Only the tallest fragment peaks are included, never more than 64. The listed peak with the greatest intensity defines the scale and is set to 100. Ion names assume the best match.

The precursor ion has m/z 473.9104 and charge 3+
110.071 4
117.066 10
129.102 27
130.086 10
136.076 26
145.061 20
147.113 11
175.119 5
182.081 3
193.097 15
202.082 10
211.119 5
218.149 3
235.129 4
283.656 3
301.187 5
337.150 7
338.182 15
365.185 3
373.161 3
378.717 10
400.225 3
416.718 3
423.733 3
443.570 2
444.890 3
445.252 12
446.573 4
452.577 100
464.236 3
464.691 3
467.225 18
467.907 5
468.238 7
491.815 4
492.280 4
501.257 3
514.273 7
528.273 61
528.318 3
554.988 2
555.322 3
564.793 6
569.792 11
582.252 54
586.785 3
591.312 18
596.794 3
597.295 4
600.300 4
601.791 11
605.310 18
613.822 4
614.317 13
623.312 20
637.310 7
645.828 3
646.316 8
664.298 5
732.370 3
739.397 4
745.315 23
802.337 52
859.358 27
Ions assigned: y1 at 147.113; y2 at 218.149; y3 at 365.185; y6 at 664.298; y10²⁺ at 596.794; b4 at 501.257; b6²⁺ at 378.717; b9²⁺ at 528.273; b10²⁺ at 601.791; b11²⁺ at 637.310; y1-H2O at 129.102; y1-NH3 at 130.086; y3-CH4SO at 301.187; y6-CH4SO at 600.300; y10-CH4SO²⁺ at 564.793; b2-NH3 at 211.119; b6-NH3 at 739.397; parent-CH4SO³⁺ at 452.577; parent-H2O³⁺ at 467.907; parent-NH3³⁺ at 468.238; y10²⁺ iso1 at 597.295
Top hit: ARWSVRPSDM[Oxidation]AK
ID confidence: confident
PTMs: oxidation on M10 | Elemental formula: C60H98N20O18S | Theoretical neutral mass: 1418.7089 Da | Precursor error: +0.4 ppm | Matched intensity: 39% | Bonds covered: 6 of 11 | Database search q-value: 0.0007 | Precursor neutral mass: 1418.709 Da | Order not shown by the fragments: A1-R2, W3-S4, V5-R6, P7-D9

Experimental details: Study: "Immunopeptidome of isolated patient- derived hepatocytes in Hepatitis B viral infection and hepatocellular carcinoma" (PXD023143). Organism of origin: Homo sapiens. The analysis was done without digesting the sample with a protease. Acquisition: HCD on Orbitrap Fusion Lumos.